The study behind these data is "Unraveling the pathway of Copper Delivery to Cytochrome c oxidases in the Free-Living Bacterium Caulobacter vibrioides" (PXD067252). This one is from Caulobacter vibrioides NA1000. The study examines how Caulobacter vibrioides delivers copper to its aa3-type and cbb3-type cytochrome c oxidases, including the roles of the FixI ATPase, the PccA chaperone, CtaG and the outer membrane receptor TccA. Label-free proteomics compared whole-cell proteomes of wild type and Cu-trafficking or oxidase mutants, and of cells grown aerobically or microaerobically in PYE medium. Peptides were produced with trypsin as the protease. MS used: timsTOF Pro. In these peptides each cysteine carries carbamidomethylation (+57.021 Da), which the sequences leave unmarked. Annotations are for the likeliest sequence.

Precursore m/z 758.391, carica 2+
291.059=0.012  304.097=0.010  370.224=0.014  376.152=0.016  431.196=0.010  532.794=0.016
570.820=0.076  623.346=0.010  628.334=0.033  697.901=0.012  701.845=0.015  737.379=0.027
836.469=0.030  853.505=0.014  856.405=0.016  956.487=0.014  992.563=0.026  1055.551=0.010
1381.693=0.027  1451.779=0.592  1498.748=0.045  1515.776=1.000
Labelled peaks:
y7 853.505
y10++ +MGV 570.820
y11++ +D 628.334
y12++ +M[Oxidation] 701.845
b3 +LM[Oxidation]D 376.152
y7-NH3 836.469
y9-NH3 992.563
precursor 1515.776
Suggested sequence: LM[Oxidation]DMGVTINRPPR
P(correct): 0.90
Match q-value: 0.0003
Source protein: Lactoylglutathione lyase (CCNA_01375, A0A0H3C7Y0)
Position in protein: 95-107
Species: Caulobacter vibrioides
Observed mass: 1514.767 Da
Order not fixed by the main ion series: M4-V6, T7-R13